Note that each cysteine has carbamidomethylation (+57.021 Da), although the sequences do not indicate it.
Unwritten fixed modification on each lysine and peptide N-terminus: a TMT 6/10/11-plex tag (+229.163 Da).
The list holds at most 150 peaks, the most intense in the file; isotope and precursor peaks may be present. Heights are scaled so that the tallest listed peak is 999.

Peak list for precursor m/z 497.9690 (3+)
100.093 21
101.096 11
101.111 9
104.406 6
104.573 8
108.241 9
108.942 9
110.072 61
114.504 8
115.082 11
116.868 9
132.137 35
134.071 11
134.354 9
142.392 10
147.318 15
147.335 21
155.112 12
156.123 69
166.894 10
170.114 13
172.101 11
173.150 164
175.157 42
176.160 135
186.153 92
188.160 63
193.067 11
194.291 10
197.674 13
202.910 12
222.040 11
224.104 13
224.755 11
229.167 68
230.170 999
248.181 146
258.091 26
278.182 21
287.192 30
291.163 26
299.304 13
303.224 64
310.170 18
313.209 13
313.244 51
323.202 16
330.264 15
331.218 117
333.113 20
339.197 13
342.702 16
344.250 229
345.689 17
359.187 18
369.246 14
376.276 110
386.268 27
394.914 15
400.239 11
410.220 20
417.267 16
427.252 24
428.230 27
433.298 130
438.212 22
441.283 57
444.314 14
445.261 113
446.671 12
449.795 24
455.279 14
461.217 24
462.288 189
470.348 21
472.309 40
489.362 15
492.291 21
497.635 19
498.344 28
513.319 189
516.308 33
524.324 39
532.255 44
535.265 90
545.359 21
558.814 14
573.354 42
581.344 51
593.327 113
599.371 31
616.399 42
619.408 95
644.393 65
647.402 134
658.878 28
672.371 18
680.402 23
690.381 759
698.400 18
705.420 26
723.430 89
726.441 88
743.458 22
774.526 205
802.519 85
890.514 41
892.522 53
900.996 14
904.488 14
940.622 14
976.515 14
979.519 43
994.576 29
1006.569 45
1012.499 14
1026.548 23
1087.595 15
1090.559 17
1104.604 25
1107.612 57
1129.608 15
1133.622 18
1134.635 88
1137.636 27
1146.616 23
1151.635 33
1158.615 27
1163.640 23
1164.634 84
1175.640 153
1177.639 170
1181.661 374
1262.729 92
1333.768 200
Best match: TNKPCGK
Probability correct: 99%
Elemental formula: C56[13C]12H117N14[15N]3O17S | Theoretical neutral mass: 1490.8848 Da | Error: +0.3 ppm | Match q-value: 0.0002 | From protein: BRCA2 and CDKN1A-interacting protein (BCCIP, Q9P287) | Position in protein: 209-215
Peak labels: 230.17: cleaved tag | 303.22: a1 | 331.22: b1 | 376.28: y1 | 417.27: a2 | 427.25: b2-H2O | 428.23: b2-NH3 | 433.30: y2 | 441.28: b4-H2O 2+ | 445.26: b2 | 492.29: precursor-NH3 3+ | 524.32: y5 2+ | 558.81: b6 2+ | 581.34: y6 2+ | 593.33: y3 | 672.37: y4-H2O | 690.38: y4 | 774.53: a3 | 802.52: b3

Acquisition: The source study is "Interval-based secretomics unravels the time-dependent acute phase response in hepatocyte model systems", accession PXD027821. The material is from Homo sapiens. Experimental condition: material: secretome (cell culture supernatant). Digested with trypsin. MS instrument: Q Exactive.